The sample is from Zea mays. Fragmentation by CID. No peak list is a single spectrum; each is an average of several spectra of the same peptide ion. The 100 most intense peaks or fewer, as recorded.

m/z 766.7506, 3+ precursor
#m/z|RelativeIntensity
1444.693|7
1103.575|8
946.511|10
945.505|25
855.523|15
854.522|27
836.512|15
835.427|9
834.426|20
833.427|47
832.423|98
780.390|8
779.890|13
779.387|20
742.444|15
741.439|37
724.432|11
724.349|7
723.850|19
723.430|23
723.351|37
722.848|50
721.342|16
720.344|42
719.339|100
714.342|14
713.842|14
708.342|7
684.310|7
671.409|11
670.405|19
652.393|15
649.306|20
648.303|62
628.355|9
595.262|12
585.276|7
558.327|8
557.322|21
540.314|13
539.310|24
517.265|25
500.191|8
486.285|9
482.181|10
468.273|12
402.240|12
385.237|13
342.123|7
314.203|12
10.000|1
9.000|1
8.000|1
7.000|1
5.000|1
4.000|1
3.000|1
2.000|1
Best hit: SLLATALALPEDGTILAMDINR (very high)
PTMs: none
Calculated monoisotopic mass: 2297.2301 Da
Intensity explained: 95%
Interpreted peaks:
ion	m/z
b(3)	314.203
internal-PED	342.123
b(4)	385.237
y(3)	402.240
b(5)-H2O	468.273
b(5)	486.285
internal-PEDGT	500.191
y(4)	517.265
b(6)-H2O	539.310
b(6)-H2O iso1	540.314
b(6)	557.322
b(6) iso1	558.327
y(5)	648.303
y(5) iso1	649.306
b(7)-H2O	652.393
b(7)	670.405
b(7) iso1	671.409
y(13)-H2O²⁺	713.842
y(13)-H2O²⁺ iso1	714.342
y(6)	719.339
y(6) iso1	720.344
y(6) iso2	721.342
y(13)²⁺	722.848
y(13)²⁺ iso1	723.351
b(8)-H2O	723.430
y(13)²⁺ iso2	723.850
y(13)²⁺ iso3	724.349
b(8)-H2O iso1	724.432
b(8)	741.439
b(8) iso1	742.444
y(14)²⁺	779.387
y(14)²⁺ iso1	779.890
y(14)²⁺ iso2	780.390
y(7)	832.423
y(7) iso1	833.427
y(7) iso2	834.426
y(7) iso3	835.427
b(9)-H2O	836.512
b(9)	854.522
b(9) iso1	855.523
y(8)	945.505
y(8) iso1	946.511
y(10)	1103.575
y(13)	1444.693